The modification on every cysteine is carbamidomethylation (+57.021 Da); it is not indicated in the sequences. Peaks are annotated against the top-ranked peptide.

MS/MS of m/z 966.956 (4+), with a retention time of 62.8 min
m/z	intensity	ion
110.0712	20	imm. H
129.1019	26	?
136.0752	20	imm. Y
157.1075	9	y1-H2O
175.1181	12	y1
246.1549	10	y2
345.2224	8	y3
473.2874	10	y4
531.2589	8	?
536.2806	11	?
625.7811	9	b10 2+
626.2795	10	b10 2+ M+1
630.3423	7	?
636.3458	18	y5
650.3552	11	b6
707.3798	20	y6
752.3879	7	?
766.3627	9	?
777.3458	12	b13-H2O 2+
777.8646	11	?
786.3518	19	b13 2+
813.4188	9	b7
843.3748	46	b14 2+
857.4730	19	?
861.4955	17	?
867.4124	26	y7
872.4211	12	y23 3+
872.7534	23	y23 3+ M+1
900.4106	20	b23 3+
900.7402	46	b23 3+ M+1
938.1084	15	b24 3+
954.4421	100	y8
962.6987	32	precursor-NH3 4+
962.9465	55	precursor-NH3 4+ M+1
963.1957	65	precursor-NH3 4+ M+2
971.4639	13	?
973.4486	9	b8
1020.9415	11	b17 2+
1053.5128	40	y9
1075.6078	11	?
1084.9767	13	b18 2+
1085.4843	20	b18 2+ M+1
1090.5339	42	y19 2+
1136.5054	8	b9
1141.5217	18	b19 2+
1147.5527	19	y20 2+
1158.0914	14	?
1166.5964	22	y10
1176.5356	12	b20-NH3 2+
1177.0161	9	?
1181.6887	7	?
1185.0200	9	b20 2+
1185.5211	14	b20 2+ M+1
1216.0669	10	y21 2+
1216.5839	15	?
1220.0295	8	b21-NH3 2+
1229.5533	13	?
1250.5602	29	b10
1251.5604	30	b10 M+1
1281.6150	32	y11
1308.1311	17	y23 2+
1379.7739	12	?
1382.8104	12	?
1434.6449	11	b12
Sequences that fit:
1. RPPGLEYCYNPSHNPEEQLSSKDLVSCAYQVAR - 99%
Modifications: only the fixed ones
Elemental formula: C166H254N48O55S2
Species: Homo sapiens
Precursor neutral mass: 3863.795 Da
Order not shown by the fragments: R1-E6, P11-S12, P15-E17, S21-K22

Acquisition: Sample source (organism): Homo sapiens. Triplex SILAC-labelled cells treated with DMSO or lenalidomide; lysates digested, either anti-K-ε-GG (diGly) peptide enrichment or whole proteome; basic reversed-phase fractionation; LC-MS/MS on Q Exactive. The sample: extract: whole proteome; method: triplex SILAC (light/medium/heavy), basic reversed-phase fractionation, Q Exactive; silac mix: light lenalidomide 1 uM, medium lenalidomide 10 uM, heavy DMSO; fraction: 10. Proteins were digested with trypsin. Fragmentation: HCD.